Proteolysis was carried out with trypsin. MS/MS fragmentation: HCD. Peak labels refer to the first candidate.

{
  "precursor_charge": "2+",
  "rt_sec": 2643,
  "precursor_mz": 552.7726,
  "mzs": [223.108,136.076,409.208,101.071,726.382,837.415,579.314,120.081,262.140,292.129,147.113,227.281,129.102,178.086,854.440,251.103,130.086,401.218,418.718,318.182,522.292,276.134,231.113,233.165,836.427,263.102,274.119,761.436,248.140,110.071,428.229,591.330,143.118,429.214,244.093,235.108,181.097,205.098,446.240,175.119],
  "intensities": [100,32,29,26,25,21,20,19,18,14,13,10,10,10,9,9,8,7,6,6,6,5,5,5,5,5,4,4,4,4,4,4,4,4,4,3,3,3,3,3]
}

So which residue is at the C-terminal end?
That is lysine (K).

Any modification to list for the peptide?
None to report.

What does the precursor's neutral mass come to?
That works out to 1103.531 Da: (m/z − 1.00728) × 2.

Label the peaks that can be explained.
ion	m/z
Imm-Q	101.071
Imm-F	120.081
y1-H2O	129.102
y1-NH3	130.086
Imm-Y	136.076
y1	147.113
int FG	205.098
a2	223.108
int FD-CO	235.108
int QF-CO	248.140
b2	251.103
y2	262.140
int FD	263.102
int QF	276.134
int YQ	292.129
int FGL	318.182
y3	409.208
y7-H2O++	418.718
int QFGL	446.240
y4	522.292
y5	579.314
y6	726.382
y7-H2O	836.427
y7-NH3	837.415
y7	854.440

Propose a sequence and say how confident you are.
- SYQFGLFDK (confidence 99%)

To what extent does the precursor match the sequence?
Since the calculated m/z is 552.7717, the error works out to +1.7 ppm.